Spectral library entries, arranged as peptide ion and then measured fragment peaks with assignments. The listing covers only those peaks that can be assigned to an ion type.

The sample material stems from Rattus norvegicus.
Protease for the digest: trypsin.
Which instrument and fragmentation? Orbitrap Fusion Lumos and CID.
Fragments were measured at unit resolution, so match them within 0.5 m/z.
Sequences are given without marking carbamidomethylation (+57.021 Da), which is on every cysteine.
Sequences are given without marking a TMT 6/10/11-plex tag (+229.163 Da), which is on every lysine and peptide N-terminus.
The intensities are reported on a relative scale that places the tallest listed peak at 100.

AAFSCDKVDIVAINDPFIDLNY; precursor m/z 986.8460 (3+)
524.31 3 y4
637.29 3 y5
669.48 11 b8++
726.93 13 b9++
783.69 39 b10++
833.15 100 b11++
868.70 68 b12++
881.39 14 y7 or b6
924.95 94 b13++
1039.81 56 y16++ or b15++
1110.51 30 y9
1111.50 16 y9 isotope
1161.92 25 b17++
1218.40 54 b18++
1223.60 12 y10
1224.58 8 y10 isotope
1275.99 18 b19++
1294.65 18 y11
1295.64 11 y11 isotope
1332.52 32 b20++
1393.68 5 y12
1394.74 4 y12 isotope
Match probability: 99%

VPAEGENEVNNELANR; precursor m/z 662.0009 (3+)
289.16 19 y2
329.32 21 b1
343.15 7 y3-NH3
360.18 31 y3
361.06 5 y3 isotope
465.52 12 y8++
473.25 28 y4
474.29 7 y4 isotope
497.26 5 b3
528.43 100 b8++
578.00 72 b9++
586.88 11 y10++
602.28 14 y5
603.27 4 y5 isotope
626.34 14 b4
627.31 5 b4 isotope
656.26 8 precursor-H2O+++
683.37 6 b5
692.05 18 b11++
716.31 15 y6
717.35 5 y6 isotope
756.60 81 b12++
812.68 52 b13++
830.42 43 y7
831.33 22 y7 isotope
848.67 43 b14++
912.42 5 y8-NH3
929.46 17 y8
930.39 9 y8 isotope
1055.50 12 b8
1056.53 7 b8 isotope
1154.58 6 b9
Match probability: 99%

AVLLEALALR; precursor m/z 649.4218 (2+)
301.25 18 b1
400.26 20 b2
513.35 26 b3
543.29 59 y5
626.50 25 b4
640.62 100 precursor-H2O++
672.35 15 y6
755.54 50 b5
785.47 24 y7
826.51 39 b6
898.59 37 y8
939.50 21 b7
997.61 34 y9
1010.60 37 b8
Match probability: 99%

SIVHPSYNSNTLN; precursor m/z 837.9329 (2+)
317.22 2 b1
430.25 6 b2
529.33 21 b3
564.30 7 b8++
638.39 8 a4
655.82 9 b10-H2O++
664.92 16 b10++
666.41 64 b4
706.36 58 b11-H2O++
715.37 40 b11++
762.93 72 b12-H2O++
771.93 49 b12++
825.36 2 y7
829.39 100 precursor-H2O++
850.52 2 b6
991.43 2 y9-H2O
992.46 13 y9-NH3
995.60 3 b7-H2O
1009.45 38 y9
1010.26 2 y9 isotope
1013.53 11 b7
1014.57 2 b7 isotope
1127.64 12 b8
1146.51 11 y10
1214.69 2 b9
1328.71 2 b10
Match probability: 99%